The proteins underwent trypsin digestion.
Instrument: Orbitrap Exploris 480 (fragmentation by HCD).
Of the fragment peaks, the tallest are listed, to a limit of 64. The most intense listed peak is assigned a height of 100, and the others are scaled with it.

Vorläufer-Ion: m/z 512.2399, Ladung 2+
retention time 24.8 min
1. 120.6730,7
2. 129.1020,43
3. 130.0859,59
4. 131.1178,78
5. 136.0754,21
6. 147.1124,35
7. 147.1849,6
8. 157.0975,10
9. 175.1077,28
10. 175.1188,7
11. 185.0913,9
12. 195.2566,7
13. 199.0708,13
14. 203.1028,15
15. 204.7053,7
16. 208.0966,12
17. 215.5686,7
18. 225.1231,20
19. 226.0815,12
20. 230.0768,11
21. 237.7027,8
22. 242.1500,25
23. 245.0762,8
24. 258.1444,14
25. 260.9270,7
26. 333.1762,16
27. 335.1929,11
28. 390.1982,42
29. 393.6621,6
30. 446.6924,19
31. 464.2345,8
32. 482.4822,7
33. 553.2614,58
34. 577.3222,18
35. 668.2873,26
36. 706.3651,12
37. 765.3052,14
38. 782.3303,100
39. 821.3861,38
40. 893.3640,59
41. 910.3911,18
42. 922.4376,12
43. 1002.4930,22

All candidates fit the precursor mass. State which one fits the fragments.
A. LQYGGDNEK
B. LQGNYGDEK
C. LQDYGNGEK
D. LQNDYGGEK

Chosen: D (LQNDYGGEK). Matched b and y ions per candidate: 5 for A, 4 for B, 5 for C and 8 for D.

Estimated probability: 99%
Fragment annotation: {"129.1020": "y1-H2O+", "130.0859": "y1-NH3+", "136.0754": "imm. Y", "147.1124": "y1+", "225.1231": "b2-NH3+", "230.0768": "ND internal", "242.1500": "b2+", "258.1444": "y2-H2O+", "333.1762": "y3+", "390.1982": "y4+", "446.6924": "y8-H2O++", "553.2614": "y5+", "668.2873": "y6+", "765.3052": "y7-NH3+", "782.3303": "y7+", "893.3640": "y8-NH3+", "910.3911": "y8+"}